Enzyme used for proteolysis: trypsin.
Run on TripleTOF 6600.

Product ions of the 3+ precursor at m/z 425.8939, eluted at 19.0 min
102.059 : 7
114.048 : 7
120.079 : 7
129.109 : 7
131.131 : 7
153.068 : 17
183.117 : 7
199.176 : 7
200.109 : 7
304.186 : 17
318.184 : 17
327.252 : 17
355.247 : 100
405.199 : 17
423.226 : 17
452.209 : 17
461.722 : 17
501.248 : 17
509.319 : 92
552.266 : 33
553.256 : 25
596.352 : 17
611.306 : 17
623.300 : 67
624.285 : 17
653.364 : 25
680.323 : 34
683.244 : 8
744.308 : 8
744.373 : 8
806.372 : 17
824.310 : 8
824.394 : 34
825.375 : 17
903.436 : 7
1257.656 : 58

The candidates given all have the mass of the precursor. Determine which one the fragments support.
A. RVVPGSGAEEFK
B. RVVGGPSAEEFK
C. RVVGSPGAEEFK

A
The number of matched b and y ions is 9 for A, 5 for B and 7 for C.

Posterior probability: 99%
Explained peaks: 423.226 -> y3, 552.266 -> y4, 623.300 -> y5, 680.323 -> y6, 824.394 -> y8, 355.247 -> b3, 509.319 -> b5, 596.352 -> b6, 653.364 -> b7, 806.372 -> y8-18, 903.436 -> y9-18, 452.209 -> y9-18^2, 120.079 -> b2-17^2, 318.184 -> b7-18^2, 327.252 -> a3